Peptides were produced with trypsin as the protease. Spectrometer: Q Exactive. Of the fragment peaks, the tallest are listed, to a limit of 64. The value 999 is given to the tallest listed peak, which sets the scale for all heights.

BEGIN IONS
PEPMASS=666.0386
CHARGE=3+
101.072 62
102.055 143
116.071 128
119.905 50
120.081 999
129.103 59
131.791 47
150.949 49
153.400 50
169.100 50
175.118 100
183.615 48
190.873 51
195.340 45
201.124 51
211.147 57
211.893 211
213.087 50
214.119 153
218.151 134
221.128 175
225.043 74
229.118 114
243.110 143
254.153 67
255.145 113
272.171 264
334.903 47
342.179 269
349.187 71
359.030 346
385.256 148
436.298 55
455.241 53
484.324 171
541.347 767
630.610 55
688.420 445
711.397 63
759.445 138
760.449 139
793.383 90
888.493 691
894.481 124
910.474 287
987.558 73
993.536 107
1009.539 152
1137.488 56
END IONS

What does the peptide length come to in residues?
It has 18 residues.

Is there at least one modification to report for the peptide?
Yes, report oxidation on M3.

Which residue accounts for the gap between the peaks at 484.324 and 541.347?
The spacing comes out at 57.023. That corresponds to glycine (G), residue mass 57.021.

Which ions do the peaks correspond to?
immonium F = 120.081; y5 = 541.347; y8 = 888.493; y6 = 688.420; b8 = 910.474; y2 = 272.171; y4 = 484.324; int NV = 214.119; b9 = 1009.539; y3 = 385.256; immonium E = 102.055; y7 = 759.445; int VE = 229.118; y2-NH3 = 255.145; y1 = 175.118; y9 = 987.558; b2 = 211.147; b4 = 455.241; int VE-CO = 201.124

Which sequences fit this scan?
  LPM[Oxidation]PIVENVVEAFGVLPR (confidence 99%)

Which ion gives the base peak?
m/z 120.081 is labelled immonium F, which refers to the immonium ion of phenylalanine.